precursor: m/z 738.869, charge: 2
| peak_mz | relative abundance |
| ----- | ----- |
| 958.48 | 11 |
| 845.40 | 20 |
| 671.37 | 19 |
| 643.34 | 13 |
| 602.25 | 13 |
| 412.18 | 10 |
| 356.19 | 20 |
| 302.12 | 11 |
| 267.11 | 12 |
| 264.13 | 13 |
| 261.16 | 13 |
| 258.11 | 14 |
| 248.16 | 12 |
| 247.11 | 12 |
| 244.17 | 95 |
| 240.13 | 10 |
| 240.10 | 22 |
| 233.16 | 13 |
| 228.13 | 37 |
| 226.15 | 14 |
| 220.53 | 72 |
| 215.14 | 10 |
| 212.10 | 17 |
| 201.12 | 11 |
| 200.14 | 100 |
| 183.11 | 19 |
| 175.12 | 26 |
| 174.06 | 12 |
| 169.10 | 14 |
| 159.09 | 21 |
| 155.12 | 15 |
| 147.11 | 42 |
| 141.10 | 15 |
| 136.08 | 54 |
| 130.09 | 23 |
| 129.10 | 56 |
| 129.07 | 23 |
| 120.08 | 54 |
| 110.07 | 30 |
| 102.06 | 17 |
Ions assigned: y1 = 147.11, y2 = 244.17, y6 = 643.34, y8 = 845.40, y9 = 958.48, b2 = 228.13, b3 = 356.19, y1-H2O = 129.10, y1-NH3 = 130.09, y2-H2O = 226.15, a2 = 200.14, int(LS-H2O) = 183.11, int(LS) = 201.12, Imm-Y = 136.08
Potential peptides: {"NIQYLSDGLNDPK": "99%"}
Mods: none | Calculated monoisotopic mass: 1475.7256 Da | Intensity explained: 51% | Cleavages seen: 7 of 12 | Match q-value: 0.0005 | From protein: non-specific serine/threonine protein kinase (PF3D7_0317200, O77385) | Precursor neutral mass: 1475.723 Da | Order not fixed by the main ion series: N1-I2, S6-D7, G8-D11

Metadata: Material from Plasmodium falciparum 3D7 was analysed. The sample: genotype: episomal PfRbx1-myc expression; treatment: Myc-Trap immunoprecipitation; extract: anti-Myc immunoprecipitate eluate. The protein sample was treated with trypsin for digestion. For these measurements the instrument was Q Exactive HF and fragmentation was done by HCD.